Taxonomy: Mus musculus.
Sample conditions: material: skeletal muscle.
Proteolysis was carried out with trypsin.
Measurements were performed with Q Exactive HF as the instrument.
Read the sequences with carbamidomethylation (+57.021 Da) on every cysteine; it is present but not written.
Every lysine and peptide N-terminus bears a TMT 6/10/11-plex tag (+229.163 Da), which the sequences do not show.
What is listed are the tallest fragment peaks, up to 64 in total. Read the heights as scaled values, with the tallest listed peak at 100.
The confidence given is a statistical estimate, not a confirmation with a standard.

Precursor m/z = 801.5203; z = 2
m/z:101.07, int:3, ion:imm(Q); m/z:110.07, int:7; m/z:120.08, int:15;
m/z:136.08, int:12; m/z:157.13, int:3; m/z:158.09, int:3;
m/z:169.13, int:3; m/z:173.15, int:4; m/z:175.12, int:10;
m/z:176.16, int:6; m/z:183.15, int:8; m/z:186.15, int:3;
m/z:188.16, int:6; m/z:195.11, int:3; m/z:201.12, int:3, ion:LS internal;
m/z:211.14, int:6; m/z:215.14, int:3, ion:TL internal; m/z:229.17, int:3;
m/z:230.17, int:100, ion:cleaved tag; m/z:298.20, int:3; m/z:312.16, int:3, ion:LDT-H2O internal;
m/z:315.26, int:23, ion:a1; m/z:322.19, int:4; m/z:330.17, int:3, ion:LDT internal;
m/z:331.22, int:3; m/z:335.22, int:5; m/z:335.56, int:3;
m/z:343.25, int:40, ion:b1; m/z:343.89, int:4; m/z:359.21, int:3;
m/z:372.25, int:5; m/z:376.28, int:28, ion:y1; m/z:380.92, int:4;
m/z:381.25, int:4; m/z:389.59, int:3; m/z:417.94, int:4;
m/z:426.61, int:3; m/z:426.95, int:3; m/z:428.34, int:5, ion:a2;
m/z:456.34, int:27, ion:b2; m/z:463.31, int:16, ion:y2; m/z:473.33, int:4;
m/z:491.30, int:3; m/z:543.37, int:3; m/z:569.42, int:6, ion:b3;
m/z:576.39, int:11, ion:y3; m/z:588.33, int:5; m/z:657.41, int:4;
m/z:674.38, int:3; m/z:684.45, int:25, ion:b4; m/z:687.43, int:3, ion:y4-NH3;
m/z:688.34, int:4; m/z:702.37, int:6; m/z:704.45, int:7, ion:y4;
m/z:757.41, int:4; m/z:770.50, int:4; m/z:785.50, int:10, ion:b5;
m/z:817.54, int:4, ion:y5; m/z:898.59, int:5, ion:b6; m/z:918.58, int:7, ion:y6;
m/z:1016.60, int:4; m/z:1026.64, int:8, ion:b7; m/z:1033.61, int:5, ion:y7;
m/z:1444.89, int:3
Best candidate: LLLDTLQLSK
Match confidence: confident
Elemental formula: C68[13C]8H134N14[15N]2O20 | Calculated monoisotopic mass: 1601.0169 Da | Intensity explained: 65% | Cleavages seen: 9 of 9 | Protein: Phosphatidylinositol 3,4,5-trisphosphate 5-phosphatase 2 (Inppl1, Q6P549) | Measured neutral mass: 1601.026 Da | Residues whose order the peaks leave open: none